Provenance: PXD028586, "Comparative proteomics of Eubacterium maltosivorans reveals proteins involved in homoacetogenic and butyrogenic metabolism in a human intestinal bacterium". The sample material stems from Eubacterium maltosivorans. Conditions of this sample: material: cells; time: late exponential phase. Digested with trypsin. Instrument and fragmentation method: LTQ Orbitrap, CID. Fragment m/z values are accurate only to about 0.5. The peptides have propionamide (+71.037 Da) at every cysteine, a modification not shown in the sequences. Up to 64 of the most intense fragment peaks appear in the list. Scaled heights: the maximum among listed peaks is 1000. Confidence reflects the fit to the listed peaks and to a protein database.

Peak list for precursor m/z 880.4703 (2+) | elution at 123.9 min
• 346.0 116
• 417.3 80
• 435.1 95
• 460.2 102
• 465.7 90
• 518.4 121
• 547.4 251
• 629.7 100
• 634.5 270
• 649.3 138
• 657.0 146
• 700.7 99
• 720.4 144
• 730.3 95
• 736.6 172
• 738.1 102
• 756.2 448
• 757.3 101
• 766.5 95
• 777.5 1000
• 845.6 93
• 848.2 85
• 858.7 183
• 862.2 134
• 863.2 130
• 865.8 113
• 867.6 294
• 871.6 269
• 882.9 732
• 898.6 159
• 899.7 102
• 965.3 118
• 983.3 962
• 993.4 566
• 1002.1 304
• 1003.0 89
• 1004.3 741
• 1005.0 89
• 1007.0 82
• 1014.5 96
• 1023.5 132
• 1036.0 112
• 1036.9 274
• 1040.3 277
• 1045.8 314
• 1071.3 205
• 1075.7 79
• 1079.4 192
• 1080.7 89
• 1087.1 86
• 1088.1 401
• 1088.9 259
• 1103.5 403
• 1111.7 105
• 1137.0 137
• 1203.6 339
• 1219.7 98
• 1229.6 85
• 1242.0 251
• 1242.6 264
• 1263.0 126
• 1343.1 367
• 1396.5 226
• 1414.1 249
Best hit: DLLDSLVQVGAMTAQAK 0.99
Mods: none; Molecular formula: C75H130N20O26S; Monoisotopic mass: 1758.9186 Da; Cleavages seen: 8 of 16; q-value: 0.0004; From protein: peptidylprolyl isomerase (CPZ25_009215, A0A4P9C9R7); Position in protein: 84-100; Species: Eubacterium maltosivorans; Neutral mass: 1758.926 Da; Stretches of unproven order: D1-L2, L3-L6, Q8-V9, T13-A14, Q15-K17
Peak identities:
• 346.0 116 y3+
• 417.3 80 ?
• 435.1 95 ?
• 460.2 102 ?
• 465.7 90 ?
• 518.4 121 ?
• 547.4 251 ?
• 629.7 100 ?
• 634.5 270 ?
• 649.3 138 y6+
• 657.0 146 b6+
• 700.7 99 ?
• 720.4 144 y7+
• 730.3 95 ?
• 736.6 172 ?
• 738.1 102 b7-H2O+
• 756.2 448 b7+
• 757.3 101 b7+ isotope
• 766.5 95 y15++
• 777.5 1000 y8+
• 845.6 93 ?
• 848.2 85 ?
• 858.7 183 ?
• 862.2 134 ?
• 863.2 130 ?
• 865.8 113 ?
• 867.6 294 ?
• 871.6 269 precursor-H2O++
• 882.9 732 ?
• 898.6 159 ?
• 899.7 102 ?
• 965.3 118 b9-H2O+
• 983.3 962 b9+
• 993.4 566 ?
• 1002.1 304 ?
• 1003.0 89 ?
• 1004.3 741 y10+
• 1005.0 89 ?
• 1007.0 82 ?
• 1014.5 96 ?
• 1023.5 132 ?
• 1036.0 112 ?
• 1036.9 274 ?
• 1040.3 277 b10+
• 1045.8 314 ?
• 1071.3 205 ?
• 1075.7 79 ?
• 1079.4 192 ?
• 1080.7 89 ?
• 1087.1 86 ?
• 1088.1 401 ?
• 1088.9 259 ?
• 1103.5 403 y11+
• 1111.7 105 ?
• 1137.0 137 ?
• 1203.6 339 ?
• 1219.7 98 ?
• 1229.6 85 ?
• 1242.0 251 ?
• 1242.6 264 b12+
• 1263.0 126 ?
• 1343.1 367 ?
• 1396.5 226 b14-H2O+
• 1414.1 249 ?